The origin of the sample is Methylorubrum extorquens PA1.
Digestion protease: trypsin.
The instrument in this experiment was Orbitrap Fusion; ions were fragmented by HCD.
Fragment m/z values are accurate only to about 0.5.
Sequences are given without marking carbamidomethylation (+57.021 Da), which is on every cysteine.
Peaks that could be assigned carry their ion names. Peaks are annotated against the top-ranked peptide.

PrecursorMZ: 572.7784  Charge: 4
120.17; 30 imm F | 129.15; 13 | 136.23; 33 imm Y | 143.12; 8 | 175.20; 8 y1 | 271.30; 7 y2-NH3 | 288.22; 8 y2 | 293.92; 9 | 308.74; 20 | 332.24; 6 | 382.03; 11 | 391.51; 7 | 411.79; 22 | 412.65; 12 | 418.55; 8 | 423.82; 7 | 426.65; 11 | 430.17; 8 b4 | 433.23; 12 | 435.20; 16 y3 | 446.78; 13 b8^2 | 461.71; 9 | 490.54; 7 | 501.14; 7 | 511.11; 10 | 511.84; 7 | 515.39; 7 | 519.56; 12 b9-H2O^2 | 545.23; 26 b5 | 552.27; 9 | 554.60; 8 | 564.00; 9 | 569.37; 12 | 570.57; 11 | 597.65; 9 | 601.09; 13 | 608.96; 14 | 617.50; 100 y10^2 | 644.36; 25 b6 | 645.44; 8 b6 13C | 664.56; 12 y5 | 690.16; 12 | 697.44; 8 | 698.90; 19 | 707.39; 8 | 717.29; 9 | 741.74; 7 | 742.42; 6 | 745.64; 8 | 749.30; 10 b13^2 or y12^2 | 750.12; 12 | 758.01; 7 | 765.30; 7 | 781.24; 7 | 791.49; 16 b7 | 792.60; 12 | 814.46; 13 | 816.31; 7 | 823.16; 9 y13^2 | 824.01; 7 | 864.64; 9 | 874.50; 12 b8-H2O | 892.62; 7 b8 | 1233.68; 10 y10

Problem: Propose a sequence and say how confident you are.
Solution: ADRSDVFTYPDQTKNDFLR
Confidence in the match: 99%

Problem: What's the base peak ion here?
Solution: The ion at m/z 617.50 is y10^2, corresponding to the last 10 residues (PDQTKNDFLR), charge 2+.

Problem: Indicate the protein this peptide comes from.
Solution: TonB-dependent receptor (BK022_10100, A0A1S1P1B2), residues 284 to 302; it is shared, with other genes numbering 2.

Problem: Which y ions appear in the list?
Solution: y1, y2, y3, y5, y10 and y13.

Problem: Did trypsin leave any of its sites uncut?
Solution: Yes: after R3 and K14 (2 in all).